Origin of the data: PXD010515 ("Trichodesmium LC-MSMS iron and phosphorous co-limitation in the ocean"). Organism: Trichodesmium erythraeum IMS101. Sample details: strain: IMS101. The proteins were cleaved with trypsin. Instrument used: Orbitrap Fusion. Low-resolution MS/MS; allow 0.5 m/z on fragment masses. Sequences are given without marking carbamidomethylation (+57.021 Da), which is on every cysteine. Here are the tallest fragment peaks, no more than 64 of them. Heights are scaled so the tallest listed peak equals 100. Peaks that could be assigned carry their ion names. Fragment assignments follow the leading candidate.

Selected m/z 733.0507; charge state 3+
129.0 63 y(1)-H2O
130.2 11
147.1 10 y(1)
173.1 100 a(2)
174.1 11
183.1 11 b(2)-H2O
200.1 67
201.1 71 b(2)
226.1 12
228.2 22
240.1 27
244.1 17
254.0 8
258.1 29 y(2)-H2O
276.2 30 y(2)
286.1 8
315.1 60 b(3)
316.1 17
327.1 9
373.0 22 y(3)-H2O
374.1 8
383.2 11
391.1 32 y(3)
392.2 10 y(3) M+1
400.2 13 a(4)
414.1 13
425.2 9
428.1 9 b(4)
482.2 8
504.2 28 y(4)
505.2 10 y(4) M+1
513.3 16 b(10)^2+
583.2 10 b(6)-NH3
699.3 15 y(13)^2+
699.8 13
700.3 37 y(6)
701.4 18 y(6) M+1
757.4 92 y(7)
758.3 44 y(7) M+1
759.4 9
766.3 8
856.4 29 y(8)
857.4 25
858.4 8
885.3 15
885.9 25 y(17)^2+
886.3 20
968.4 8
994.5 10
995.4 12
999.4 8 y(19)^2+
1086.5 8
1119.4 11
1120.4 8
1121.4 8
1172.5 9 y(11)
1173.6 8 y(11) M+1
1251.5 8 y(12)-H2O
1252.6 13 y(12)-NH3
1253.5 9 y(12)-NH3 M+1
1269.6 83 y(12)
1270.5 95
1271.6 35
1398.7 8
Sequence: SLNIGDAEKPSTQVGPVIDEK - high, 99%
Mods: none | Calculated mass: 2196.1274 Da | Precursor mass error: +1.3 ppm | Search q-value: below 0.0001